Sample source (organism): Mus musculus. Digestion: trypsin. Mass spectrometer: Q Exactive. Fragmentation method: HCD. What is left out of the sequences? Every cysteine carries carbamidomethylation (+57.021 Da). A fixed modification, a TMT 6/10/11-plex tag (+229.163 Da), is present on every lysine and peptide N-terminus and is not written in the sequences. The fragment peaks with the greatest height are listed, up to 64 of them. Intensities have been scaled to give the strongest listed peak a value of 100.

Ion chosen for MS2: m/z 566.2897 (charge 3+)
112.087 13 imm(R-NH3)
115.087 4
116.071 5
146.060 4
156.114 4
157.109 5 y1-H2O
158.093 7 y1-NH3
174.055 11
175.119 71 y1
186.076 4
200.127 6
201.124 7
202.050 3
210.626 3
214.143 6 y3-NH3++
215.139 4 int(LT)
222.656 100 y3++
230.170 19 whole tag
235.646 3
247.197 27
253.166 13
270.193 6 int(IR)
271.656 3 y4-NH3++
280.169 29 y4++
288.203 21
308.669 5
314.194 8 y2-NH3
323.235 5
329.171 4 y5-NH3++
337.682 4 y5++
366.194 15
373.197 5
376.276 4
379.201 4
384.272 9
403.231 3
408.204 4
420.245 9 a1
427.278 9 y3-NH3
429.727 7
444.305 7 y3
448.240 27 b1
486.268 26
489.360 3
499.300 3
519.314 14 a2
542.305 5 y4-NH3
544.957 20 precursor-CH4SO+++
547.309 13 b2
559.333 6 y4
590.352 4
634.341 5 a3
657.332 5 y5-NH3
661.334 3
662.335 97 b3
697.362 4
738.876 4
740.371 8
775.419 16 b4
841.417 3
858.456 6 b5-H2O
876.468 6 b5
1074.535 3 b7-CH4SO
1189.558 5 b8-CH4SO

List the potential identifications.
W[Dioxidation]VDLTM[Oxidation]DDIRR (probable, 90%)

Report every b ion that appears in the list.
b1, b2, b3, b4 and b5.

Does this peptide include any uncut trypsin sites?
The count is 1, after R10.